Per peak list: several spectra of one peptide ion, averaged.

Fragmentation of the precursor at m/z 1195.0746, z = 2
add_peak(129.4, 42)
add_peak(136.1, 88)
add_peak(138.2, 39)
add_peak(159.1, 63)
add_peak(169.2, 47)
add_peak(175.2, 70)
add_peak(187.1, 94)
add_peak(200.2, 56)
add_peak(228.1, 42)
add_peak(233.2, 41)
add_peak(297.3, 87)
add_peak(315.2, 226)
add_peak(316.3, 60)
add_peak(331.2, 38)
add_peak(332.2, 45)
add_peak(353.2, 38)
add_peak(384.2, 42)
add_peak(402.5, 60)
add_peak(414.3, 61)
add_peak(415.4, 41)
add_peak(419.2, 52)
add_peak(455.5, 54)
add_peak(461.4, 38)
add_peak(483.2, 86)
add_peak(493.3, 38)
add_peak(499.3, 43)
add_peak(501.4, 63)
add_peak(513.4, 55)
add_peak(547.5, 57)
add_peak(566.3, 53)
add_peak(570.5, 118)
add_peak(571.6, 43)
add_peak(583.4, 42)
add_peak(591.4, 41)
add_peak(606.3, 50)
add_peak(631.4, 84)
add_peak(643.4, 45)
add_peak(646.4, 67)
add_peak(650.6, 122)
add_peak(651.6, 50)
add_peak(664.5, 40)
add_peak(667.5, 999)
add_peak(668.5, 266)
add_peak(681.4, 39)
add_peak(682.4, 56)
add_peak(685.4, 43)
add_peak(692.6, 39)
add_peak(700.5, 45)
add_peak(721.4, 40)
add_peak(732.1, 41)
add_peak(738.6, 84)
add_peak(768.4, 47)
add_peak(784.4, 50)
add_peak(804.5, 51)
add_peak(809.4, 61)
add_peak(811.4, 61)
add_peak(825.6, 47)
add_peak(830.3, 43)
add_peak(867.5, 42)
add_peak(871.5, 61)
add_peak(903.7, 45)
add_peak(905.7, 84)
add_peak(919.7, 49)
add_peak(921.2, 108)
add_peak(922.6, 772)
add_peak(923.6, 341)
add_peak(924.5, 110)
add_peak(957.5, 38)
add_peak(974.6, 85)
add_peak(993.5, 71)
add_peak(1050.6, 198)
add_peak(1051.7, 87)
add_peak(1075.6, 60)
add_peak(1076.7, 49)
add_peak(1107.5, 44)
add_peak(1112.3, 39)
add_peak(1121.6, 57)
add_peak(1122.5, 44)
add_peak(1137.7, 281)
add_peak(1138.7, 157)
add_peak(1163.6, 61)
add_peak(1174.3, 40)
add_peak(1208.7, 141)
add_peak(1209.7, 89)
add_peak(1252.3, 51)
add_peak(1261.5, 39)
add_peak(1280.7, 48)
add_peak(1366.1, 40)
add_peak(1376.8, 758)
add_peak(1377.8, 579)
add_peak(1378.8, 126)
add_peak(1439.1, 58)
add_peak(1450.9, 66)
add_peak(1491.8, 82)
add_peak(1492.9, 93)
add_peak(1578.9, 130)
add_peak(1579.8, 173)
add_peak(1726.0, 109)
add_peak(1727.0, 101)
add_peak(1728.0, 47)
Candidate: DAQVSYFSDPAASGAPSAPPAQVR
Estimated confidence: 99%
Molecular formula: C104H157N29O36; Theoretical neutral mass: 2388.1346 Da; Bonds covered: 19 of 23; Stretches of unproven order: D1-A2, P10-A11, P20-A21, Q22-V23
Fragment annotation:
y1+ 175.2
y3+ 402.5
y5+ 570.5
y6+ 667.5
y7+ 738.6
y8+ 825.6
y9+ 922.6
y10+ 993.5
y11+ 1050.6
y12+ 1137.7
y13+ 1208.7
y15+ 1376.8
y16+ 1491.8
y17+ 1578.9
y18+ 1726.0
b2+ 187.1
b3+ 315.2
b4+ 414.3
b5+ 501.4
b6+ 664.5
b7+ 811.4
y3-H2O+ 384.2
y7-NH3+ 721.4
y14-H2O++ 631.4
b2-H2O+ 169.2
b3-H2O+ 297.3
b5-H2O+ 483.2
b6-H2O+ 646.4
b11-H2O+ 1163.6
a2+ 159.1
Y immonium 136.1
y5+ 13C 571.6
y6+ 13C 668.5
y9+ 13C 923.6
y11+ 13C 1051.7
y12+ 13C 1138.7
y13+ 13C 1209.7
y15+ 13C 1377.8
y16+ 13C 1492.9
y18+ 13C 1727.0

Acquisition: Biological source: Zea mays. Fragmentation: HCD. Fragment m/z values are accurate only to about 0.5.